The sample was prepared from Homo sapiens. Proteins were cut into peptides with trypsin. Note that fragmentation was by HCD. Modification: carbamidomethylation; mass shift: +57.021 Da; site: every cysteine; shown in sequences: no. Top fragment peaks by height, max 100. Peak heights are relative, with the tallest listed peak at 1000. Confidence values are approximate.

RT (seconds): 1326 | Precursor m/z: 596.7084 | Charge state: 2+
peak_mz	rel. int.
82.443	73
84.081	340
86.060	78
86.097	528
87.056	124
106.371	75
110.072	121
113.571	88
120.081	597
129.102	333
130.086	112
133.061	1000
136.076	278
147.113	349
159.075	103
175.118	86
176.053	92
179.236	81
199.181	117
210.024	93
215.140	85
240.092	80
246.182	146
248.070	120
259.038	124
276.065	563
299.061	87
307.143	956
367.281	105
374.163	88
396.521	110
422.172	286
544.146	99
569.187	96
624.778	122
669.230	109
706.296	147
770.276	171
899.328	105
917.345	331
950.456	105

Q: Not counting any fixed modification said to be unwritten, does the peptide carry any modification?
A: Yes. To be listed: deamidation on N7.

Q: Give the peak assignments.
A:
m/z 147.113: y1+ +K
m/z 307.143: y2+ +C
m/z 422.172: y3+ +N(deam)
m/z 669.230: y5+ +CS
m/z 770.276: y6+ +T
m/z 917.345: y7+ +F
m/z 276.065: b2+ +DC
m/z 129.102: y1-H2O+
m/z 130.086: y1-NH3+
m/z 899.328: y7-H2O+
m/z 248.070: a2+
m/z 569.187: int(CFTC)
m/z 84.081: Imm-K-NH3
m/z 120.081: Imm-F

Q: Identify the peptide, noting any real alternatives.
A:
* DCFTCSN(deam)CK	0.99

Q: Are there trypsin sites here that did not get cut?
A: There are none.